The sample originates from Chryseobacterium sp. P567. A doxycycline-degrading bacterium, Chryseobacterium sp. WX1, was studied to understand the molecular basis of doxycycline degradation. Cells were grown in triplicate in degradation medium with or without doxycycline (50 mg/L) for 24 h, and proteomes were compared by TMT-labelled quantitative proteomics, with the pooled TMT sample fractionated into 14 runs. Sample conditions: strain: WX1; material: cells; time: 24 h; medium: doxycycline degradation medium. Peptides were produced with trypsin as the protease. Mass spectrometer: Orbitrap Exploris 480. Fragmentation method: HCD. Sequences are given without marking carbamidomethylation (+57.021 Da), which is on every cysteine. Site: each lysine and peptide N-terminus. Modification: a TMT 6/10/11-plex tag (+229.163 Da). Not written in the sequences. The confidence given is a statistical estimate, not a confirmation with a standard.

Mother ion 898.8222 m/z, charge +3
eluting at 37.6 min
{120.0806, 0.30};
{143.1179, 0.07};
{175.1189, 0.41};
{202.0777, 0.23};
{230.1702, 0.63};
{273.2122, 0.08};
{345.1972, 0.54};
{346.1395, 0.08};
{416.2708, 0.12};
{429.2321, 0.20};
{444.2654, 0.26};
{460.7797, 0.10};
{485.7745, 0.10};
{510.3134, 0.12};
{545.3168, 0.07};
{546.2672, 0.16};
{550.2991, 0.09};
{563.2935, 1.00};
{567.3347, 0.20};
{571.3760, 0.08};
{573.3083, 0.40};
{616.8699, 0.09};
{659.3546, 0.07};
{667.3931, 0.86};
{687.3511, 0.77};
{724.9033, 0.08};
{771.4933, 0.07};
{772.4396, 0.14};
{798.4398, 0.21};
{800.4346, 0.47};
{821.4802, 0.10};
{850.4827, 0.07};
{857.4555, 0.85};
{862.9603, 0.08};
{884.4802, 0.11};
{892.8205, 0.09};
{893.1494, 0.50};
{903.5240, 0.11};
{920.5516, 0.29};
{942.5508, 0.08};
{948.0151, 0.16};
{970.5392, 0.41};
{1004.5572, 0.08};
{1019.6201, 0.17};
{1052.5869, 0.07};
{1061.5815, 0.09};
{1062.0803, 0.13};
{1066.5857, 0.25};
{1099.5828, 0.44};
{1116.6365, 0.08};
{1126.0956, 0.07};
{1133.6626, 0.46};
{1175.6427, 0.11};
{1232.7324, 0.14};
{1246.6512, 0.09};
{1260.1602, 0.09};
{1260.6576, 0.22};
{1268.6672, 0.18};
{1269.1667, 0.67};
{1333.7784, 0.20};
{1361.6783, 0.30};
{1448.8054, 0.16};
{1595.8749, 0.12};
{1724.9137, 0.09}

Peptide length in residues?
Residues: 20.

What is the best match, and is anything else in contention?
DVENLGLEFDTVNVKPGYAR (confident, 99%)

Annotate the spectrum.
175.1189: y1
563.2935: y5
920.5516: y6
460.7797: y6(2+)
1019.6201: y7
510.3134: y7(2+)
1133.6626: y8
567.3347: y8(2+)
1232.7324: y9
616.8699: y9(2+)
1333.7784: y10
667.3931: y10(2+)
1448.8054: y11
724.9033: y11(2+)
1595.8749: y12
798.4398: y12(2+)
1724.9137: y13
862.9603: y13(2+)
948.0151: y15(2+)
1004.5572: y16(2+)
1061.5815: y17(2+)
1126.0956: y18(2+)
1175.6427: y19(2+)
345.1972: b1
444.2654: b2
573.3083: b3
687.3511: b4
800.4346: b5
857.4555: b6
970.5392: b7
1099.5828: b8
1246.6512: b9
1361.6783: b10
1066.5857: b15(2+)
546.2672: y5-NH3
903.5240: y6-NH3
1116.6365: y8-NH3
416.2708: a2
545.3168: a3
659.3546: a4
772.4396: a5
942.5508: a7
892.8205: prec-H2O(3+)
893.1494: prec-NH3(3+)
571.3760: internal NVK
120.0806: imm F
230.1702: intact tag
1062.0803: y17(2+) iso1

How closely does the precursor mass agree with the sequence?
The error is +0.6 ppm, given a calculated m/z of 898.8216.